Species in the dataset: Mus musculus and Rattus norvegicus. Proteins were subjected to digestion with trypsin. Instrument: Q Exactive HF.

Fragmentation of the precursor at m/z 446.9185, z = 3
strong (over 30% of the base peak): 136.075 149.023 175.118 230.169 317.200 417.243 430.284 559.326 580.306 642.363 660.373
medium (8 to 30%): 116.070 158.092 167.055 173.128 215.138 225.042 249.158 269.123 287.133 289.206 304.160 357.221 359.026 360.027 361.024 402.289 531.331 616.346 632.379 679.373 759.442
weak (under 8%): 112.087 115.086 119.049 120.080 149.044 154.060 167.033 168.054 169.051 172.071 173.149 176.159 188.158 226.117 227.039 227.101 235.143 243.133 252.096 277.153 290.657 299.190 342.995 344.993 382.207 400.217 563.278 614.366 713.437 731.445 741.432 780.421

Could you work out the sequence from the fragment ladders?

With m/z 446.9185 and charge 3+, the precursor has a neutral mass of 1337.734 Da.

y fragments, read from the C-terminus, starting with one water and one proton (19.018):
y1 175.118: +156.100 = R
y2 304.160: +129.042 = E
y3 417.243: +113.083 = L/I
y4 580.306: +163.063 = Y
y5 679.373: +99.067 = V
y6 780.421: +101.048 = T
Gap from the last y ion to MH+: 558.32 = unidentified residues

Stepping through the b ions from the N-terminus, beginning from a proton (1.007):
b1 317.200: +316.193 = S with the terminal +229.16
b2 430.284: +113.084 = L/I
b3 559.326: +129.042 = E
b4 660.373: +101.047 = T
b5 759.442: +99.069 = V

With a calculated mass of 1337.739 Da, [TMT6plex]-SLETVYLER is the matched peptide. Caveat: nothing in these steps tells L from I.

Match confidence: 0.99
Assigned peaks:
- imm R-NH3, 112.09
- imm Y, 136.08
- y1-NH3, 158.09
- y1, 175.12
- LE-CO internal, 215.14
- whole tag, 230.17
- LE internal, 243.13
- YL-CO internal, 249.16
- YL internal, 277.15
- y2-NH3, 287.13
- a1, 289.21
- y4²⁺, 290.66
- y2, 304.16
- b1, 317.20
- y3-NH3, 400.22
- a2, 402.29
- y3, 417.24
- b2, 430.28
- a3, 531.33
- b3, 559.33
- y4-NH3, 563.28
- y4, 580.31
- a4, 632.38
- b4-H2O, 642.36
- b4, 660.37
- y5, 679.37
- a5, 731.45
- b5-H2O, 741.43
- b5, 759.44
- y6, 780.42